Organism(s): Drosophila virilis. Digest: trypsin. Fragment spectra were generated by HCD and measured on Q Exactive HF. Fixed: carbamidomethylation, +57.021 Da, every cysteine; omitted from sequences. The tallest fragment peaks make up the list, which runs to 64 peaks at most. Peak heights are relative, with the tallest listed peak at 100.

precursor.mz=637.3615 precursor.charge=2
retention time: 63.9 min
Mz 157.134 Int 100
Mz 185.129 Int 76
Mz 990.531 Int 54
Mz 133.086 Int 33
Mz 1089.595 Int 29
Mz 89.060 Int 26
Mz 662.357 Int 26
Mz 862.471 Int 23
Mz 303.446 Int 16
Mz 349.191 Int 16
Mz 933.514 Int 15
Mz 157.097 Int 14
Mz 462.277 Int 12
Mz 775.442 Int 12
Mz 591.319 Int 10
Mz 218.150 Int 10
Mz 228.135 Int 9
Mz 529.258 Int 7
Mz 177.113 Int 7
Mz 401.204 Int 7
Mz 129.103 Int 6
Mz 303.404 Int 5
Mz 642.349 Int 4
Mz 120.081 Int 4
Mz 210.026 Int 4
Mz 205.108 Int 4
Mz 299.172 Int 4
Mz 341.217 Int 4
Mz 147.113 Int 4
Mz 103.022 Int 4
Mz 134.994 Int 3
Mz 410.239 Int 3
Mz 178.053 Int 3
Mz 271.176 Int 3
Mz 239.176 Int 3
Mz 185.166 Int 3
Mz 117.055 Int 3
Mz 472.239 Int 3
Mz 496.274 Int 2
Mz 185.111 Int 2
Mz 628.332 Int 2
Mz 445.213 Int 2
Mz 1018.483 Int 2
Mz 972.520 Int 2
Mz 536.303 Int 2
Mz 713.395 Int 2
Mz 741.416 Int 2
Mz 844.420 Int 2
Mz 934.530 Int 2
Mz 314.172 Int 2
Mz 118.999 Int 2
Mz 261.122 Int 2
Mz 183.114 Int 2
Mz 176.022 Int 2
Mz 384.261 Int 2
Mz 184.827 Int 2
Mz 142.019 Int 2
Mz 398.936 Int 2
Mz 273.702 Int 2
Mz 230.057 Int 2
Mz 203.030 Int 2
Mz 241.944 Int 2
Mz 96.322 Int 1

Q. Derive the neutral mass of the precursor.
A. With 1.00728 as the proton mass, (m/z − 1.00728) × 2 = 1272.708 Da.

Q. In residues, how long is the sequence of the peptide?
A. It has 13 residues.

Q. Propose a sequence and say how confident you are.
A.
* AIVGASLAEIMAK [99%]

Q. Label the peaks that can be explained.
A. y1 at 147.11, y2 at 218.15, y3 at 349.19, y4 at 462.28, y5 at 591.32, y6 at 662.36, y7 at 775.44, y8 at 862.47, y9 at 933.51, y10 at 990.53, y11 at 1089.60, b2 at 185.13, b4 at 341.22, y1-H2O at 129.10, y10-H2O at 972.52, y11-H2O++ at 536.30, a2 at 157.13, internal VG at 157.10, internal VGA at 228.14, internal LAE at 314.17, internal SLAE at 401.20, internal AEIM at 445.21